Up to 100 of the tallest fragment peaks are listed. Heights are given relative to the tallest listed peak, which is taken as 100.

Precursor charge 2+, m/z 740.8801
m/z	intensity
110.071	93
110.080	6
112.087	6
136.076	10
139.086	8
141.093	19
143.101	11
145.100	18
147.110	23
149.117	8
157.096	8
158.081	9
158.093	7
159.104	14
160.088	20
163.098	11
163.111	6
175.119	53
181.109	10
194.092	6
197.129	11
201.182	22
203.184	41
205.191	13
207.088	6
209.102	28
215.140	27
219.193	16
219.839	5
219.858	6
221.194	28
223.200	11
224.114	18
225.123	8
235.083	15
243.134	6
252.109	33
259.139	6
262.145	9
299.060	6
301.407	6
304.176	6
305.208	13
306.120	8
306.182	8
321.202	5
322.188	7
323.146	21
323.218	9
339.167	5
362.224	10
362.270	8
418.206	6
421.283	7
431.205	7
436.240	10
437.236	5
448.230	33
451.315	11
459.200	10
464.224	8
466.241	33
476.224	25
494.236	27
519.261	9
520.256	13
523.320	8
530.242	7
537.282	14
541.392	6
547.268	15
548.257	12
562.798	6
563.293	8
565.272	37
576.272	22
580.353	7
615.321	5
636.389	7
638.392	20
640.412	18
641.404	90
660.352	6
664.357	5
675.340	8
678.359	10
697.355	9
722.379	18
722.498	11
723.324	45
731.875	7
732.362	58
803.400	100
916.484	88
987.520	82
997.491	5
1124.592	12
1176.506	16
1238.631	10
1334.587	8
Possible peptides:
#1 EINHAIAGVGTNER (prob. 99%)
Mods: none | Chemical formula: C61H101N21O22 | Monoisotopic mass: 1479.7430 Da | Precursor error: +1.8 ppm | Intensity explained: 51% | Bonds covered: 10 of 13 | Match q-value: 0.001 | Protein's organism: Penaeus vannamei | Measured neutral mass: 1479.746 Da | Residues whose order the peaks leave open: E1-I2, G10-T11, N12-E13
Ion assignments:
- 110.07: Imm-H
- 112.09: Imm-R-17
- 157.10: internal-GV
- 158.09: y1-17
- 175.12: y1
- 181.11: internal-HA-28
- 209.10: internal-HA
- 215.14: a2
- 224.11: internal-NH-28
- 225.12: b2-18
- 243.13: b2
- 252.11: internal-NH
- 322.19: internal-HAI
- 323.15: internal-NHA
- 339.17: b3-18
- 418.21: y3
- 466.24: a4
- 476.22: b4-18
- 494.24: b4
- 537.28: a5
- 547.27: b5-18
- 562.80: y11^2
- 565.27: b5
- 576.27: y5
- 660.35: b6-18
- 675.34: y6
- 678.36: b6
- 731.88: precursor-18^2
- 732.36: y7
- 803.40: y8
- 916.48: y9
- 987.52: y10
- 1124.59: y11
- 1238.63: y12

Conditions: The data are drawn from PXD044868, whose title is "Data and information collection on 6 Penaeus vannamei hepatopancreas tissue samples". Biological source: Penaeus vannamei. Conditions of this sample: material: hepatopancreas; treatment: white spot syndrome virus infection; time: 12 h post infection. enzyme=trypsin. The peptides were measured on Q Exactive HF.